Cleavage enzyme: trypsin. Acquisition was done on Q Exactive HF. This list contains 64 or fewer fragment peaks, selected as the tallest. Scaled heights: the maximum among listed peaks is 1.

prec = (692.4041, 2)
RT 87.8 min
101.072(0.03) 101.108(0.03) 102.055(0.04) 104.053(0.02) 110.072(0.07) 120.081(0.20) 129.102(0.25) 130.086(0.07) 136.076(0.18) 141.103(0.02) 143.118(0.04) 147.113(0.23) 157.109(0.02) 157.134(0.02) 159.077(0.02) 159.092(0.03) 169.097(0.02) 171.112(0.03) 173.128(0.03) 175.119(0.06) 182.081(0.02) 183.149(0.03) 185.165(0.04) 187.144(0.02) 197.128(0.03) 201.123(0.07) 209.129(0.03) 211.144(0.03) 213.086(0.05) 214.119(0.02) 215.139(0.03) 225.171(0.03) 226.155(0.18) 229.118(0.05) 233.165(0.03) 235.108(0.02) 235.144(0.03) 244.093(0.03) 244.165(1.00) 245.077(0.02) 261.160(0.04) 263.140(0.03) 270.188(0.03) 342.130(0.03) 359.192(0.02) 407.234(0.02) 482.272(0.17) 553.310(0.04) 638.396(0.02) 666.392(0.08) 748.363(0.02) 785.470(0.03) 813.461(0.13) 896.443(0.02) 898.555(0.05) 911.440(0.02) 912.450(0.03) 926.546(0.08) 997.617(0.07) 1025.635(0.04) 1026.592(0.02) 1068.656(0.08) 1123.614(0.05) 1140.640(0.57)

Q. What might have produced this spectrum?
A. RLPDAIFIVDPK, probability 0.99

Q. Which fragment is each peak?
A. Imm-K 101.11, Imm-F 120.08, y1-H2O 129.10, y1-NH3 130.09, y1 147.11, int. LP-CO 183.15, int. LP 211.14, int. PD 213.09, y2-H2O 226.16, int. IF-CO 233.17, y2 244.17, int. IF 261.16, y3 359.19, b7++ 407.23, b4 482.27, b5 553.31, a6 638.40, b6 666.39, a7 785.47, b7 813.46, a8 898.56, b8 926.55, b10-NH3 1123.61, b10 1140.64

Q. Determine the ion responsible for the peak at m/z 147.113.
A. mz=147.113; ion=y1; description=the last residue (K), charge 1+